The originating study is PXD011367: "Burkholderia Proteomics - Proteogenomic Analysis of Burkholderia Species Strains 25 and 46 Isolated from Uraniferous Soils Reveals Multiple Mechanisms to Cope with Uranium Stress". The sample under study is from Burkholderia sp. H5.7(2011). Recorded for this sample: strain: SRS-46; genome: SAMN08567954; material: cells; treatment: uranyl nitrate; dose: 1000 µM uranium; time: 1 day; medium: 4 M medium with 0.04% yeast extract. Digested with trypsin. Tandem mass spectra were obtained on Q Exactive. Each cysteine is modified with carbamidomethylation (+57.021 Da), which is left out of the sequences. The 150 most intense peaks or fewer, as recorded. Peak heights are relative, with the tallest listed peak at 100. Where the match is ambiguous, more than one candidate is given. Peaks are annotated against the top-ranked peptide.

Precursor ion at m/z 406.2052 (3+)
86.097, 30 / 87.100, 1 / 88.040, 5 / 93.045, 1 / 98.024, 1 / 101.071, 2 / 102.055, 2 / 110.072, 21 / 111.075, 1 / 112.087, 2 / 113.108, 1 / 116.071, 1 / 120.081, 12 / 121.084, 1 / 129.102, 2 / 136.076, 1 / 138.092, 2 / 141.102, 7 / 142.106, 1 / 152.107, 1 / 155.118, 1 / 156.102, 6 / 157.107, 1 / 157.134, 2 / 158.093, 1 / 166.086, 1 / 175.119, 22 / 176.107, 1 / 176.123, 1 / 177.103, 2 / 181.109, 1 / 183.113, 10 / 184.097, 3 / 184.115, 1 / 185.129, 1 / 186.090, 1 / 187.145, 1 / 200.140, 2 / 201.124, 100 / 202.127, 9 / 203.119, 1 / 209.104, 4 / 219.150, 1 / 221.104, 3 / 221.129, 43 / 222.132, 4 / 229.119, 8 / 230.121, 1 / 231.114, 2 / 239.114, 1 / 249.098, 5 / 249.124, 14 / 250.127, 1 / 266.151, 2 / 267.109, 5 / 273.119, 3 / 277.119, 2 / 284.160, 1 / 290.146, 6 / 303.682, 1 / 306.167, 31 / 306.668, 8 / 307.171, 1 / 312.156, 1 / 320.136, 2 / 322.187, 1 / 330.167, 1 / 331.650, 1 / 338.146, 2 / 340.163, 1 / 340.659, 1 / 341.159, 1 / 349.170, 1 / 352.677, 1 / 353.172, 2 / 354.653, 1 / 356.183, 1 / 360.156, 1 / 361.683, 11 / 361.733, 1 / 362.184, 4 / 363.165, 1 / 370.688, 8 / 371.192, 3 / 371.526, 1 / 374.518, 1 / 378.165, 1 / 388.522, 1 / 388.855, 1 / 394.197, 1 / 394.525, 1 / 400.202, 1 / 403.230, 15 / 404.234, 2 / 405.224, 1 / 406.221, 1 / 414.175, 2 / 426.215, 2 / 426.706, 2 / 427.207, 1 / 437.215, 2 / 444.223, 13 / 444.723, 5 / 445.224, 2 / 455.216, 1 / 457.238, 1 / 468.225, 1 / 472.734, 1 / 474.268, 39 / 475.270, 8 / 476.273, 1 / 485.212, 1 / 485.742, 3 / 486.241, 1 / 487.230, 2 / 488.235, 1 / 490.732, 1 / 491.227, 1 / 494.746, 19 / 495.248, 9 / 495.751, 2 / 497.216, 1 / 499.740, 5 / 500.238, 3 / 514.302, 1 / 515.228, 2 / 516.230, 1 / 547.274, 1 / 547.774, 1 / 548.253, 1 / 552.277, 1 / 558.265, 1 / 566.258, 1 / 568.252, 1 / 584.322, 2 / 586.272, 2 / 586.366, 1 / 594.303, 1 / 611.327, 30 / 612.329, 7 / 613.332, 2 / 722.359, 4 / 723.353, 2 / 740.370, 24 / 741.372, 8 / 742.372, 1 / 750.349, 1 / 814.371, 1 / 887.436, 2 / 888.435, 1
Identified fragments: y1 +R = 175.119, y2 +D = 290.146, y3 +I = 403.230, y4 +A = 474.268, y5 +H = 611.327, y5^2+ = 306.167, y6 +E = 740.370, y6^2+ = 370.688, y7 +F = 887.436, y7^2+ = 444.223, y8^2+ +T = 494.746, b2 +DL = 229.119, b3 +T = 330.167, b7 = 814.371, y1-18 = 157.107, y1-17 = 158.093, y2-17 = 273.119, y4-17 = 457.238, y5-17 = 594.303, y6-18 = 722.359, y6-18^2+ = 361.683, y8-18^2+ = 485.742, b3-18 = 312.156, b6-18^2+ = 363.165, a1 = 88.040, a2 = 201.124, precursor-18^3+ = 400.202, int. AI-28 = 157.134, int. HA-28 = 181.109, int. AI = 185.129, int. HA = 209.104, int. TF-28 = 221.129, int. TF-18 = 231.114, int. EH-28 = 239.114, int. EH-18 = 249.098, int. TF = 249.124, int. EH = 267.109, int. FE = 277.119, int. EHA-18 = 320.136, int. HAI = 322.187, int. EHA = 338.146, int. TFE-18 = 360.156, int. TFE = 378.165, int. FEH = 414.175, int. HAID = 437.215, int. FEHA = 485.212, int. TFEH = 515.228, L/I immonium = 86.097, E immonium = 102.055, H immonium = 110.072, R-17 immonium = 112.087, F immonium = 120.081, L/I immonium 13C = 87.100, H immonium 13C = 111.075, F immonium 13C = 121.084, y1 13C = 176.123, a2 13C = 202.127, int. TF-28 13C = 222.132, b2 13C = 230.121, int. TF 13C = 250.127, y5^2+ 13C = 306.668, y5^2+ 13C2 = 307.171, y6-18^2+ 13C = 362.184, y6^2+ 13C = 371.192, y3 13C = 404.234, y7^2+ 13C = 444.723, y7^2+ 13C2 = 445.224, y4 13C = 475.270, y4 13C2 = 476.273, y8-18^2+ 13C = 486.241, y8^2+ 13C = 495.248, y8^2+ 13C2 = 495.751, int. TFEH 13C = 516.230, y5 13C = 612.329, y5 13C2 = 613.332, y6 13C = 741.372, y6 13C2 = 742.372, y7 13C = 888.435
Top hit: DLTFEHAIDR
How sure: 99%
Close rivals: none in contention
Monoisotopic mass: 1215.5884 Da | Precursor error: +4.4 ppm | Source protein: Hcp1 family type VI secretion system effector (WL73_00365, A0A108J9Z5) | Position in protein: 55-64 | Measured neutral mass: 1215.594 Da | Order not shown by the fragments: D1-L2